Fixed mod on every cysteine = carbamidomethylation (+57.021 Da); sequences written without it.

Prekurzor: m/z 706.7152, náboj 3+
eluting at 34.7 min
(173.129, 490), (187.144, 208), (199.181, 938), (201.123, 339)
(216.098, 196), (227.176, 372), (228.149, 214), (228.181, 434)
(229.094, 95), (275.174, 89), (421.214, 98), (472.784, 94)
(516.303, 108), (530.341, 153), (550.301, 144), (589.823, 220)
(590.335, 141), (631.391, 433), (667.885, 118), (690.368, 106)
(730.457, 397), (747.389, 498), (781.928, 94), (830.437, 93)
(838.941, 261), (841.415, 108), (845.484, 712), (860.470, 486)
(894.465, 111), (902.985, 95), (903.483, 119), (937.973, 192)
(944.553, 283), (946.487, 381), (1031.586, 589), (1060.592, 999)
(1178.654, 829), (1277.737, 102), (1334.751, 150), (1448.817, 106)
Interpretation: ILSQNNNGVFSVDVTNLRK
Estimated confidence: 0.99
Monoisotopic mass: 2117.1229 Da
Bond coverage: 12 of 18
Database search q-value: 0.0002
Protein: Polymeric immunoglobulin receptor (PIGR, A0A9L0T780)
Taxon: Equus caballus
Fragment ions:
530.341  y4
631.391  y5
730.457  y6
845.484  y7
944.553  y8
472.784  y8++
1031.586  y9
516.303  y9++
1178.654  y10
589.823  y10++
1277.737  y11
1334.751  y12
667.885  y12++
781.928  y14++
838.941  y15++
946.487  y17++
227.176  b2
841.415  b8
830.437  y15-NH3++
894.465  y16-NH3++
937.973  y17-NH3++
199.181  a2
173.129  int. LS-CO
201.123  int. LS
216.098  int. SQ
229.094  int. NN

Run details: Sample source (organism): Equus caballus. Paired proteomic comparison of seminal plasma and spermatozoa fractions obtained from the same ejaculates of adult stallions. The aim is to compare abundance-based functional specialization between the two semen compartments. enzyme=trypsin. Fragmentation: HCD; instrument: Q Exactive HF.